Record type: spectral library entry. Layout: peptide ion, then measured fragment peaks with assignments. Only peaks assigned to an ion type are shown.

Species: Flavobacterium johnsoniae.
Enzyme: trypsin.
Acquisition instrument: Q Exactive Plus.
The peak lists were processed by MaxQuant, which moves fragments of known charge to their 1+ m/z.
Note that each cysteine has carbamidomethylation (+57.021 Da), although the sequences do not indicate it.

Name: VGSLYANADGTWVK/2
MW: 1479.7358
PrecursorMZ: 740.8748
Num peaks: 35
129.102 9 a2
130.087 7 y1-NH3
136.075 24 imm(Y)
147.113 12 y1
157.097 18 b2
159.091 6 imm(W)
173.128 11 internal SL-CO
201.123 5 internal SL
207.112 4 internal YA-CO
226.118 24 b3-H2O
235.107 3 internal YA
240.134 12 internal GSL-H2O
244.129 45 b3
246.180 8 y2
249.159 7 internal LY-CO
258.142 7 internal GSL
277.154 5 internal LY
329.218 15 a4
339.202 12 b4-H2O
357.212 5 b4
421.206 6 internal GSLY
432.260 17 y3
502.266 3 b5-H2O
533.306 4 y4
590.328 38 y5
705.356 24 b7
776.393 28 b8
873.407 4 b9-H2O
890.434 54 y8
944.450 5 y9-NH3
961.472 100 y9
1106.516 3 y10-H2O
1124.534 86 y10
1237.615 7 y11
1381.674 5 y13
Match probability: 0.99

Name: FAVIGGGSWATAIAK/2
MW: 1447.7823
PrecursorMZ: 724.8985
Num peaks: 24
120.081 25 imm(F)
129.102 3 y1-H2O
130.087 4 y1-NH3
147.112 6 y1
172.072 2 internal GGG
185.165 30 internal VI-CO
191.118 18 a2
200.139 2 y2-H2O
202.081 2 internal GGS
213.159 12 internal VI
218.150 5 y2
219.112 83 b2
228.134 2 internal IGG
318.181 53 b3
331.233 4 y3
402.270 4 y4
503.318 7 y5
574.352 4 y6
760.434 5 y7
904.483 3 y9
961.505 21 y10
1018.529 100 y11
1131.619 39 y12
1230.677 4 y13
Match probability: 0.99

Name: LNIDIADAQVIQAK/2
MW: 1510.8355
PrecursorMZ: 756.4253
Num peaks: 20
129.102 17 y1-H2O
130.086 5 y1-NH3
147.112 25 y1
185.164 14 internal VI-CO
200.139 82 a2
201.123 11 y2-NH3
211.106 16 b2-NH3
213.159 12 internal VI
218.150 8 y2
228.134 100 b2
343.160 9 internal NID
346.208 12 y3
439.217 11 b4-NH3
456.243 29 b4
459.290 20 y4
558.367 11 y5
872.476 25 y8
943.524 47 y9
1056.594 27 y10
1171.632 40 y11
Match probability: 0.99

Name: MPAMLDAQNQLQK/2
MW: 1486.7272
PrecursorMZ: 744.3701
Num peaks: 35
104.053 24 imm(M)
129.103 15 y1-H2O
130.086 10 y1-NH3
141.102 10 internal PA-CO
147.113 12 y1
169.097 29 internal PA
175.090 5 internal AM-CO
201.106 15 a2
203.085 6 internal AM
229.100 16 b2
243.107 6 internal QN
245.130 6 internal ML
257.160 8 y2-H2O
258.145 16 y2-NH3
275.171 8 y2
282.127 4 b3-H2O
300.137 100 b3
388.255 10 y3
403.184 9 a4
413.222 11 internal PAML
431.179 15 b4
528.247 9 internal PAMLD
630.352 14 y5
659.291 5 b6
730.329 4 b7
741.390 4 y6-NH3
758.411 10 y6
829.453 52 y7
858.379 8 b8
927.451 7 y8-NH3
944.479 74 y8
1057.560 66 y9
1188.602 39 y10
1259.636 45 y11
1356.690 56 y12
Match probability: 0.99

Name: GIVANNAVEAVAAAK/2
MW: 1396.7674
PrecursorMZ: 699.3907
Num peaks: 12
143.117 89 a2
147.113 42 y1
171.113 100 b2
270.181 75 b3
360.223 71 y4
530.326 21 y6
659.373 52 y7
758.438 81 y8
829.474 43 y9
943.524 31 y10
1057.555 42 y11
1128.597 85 y12
Match probability: 0.99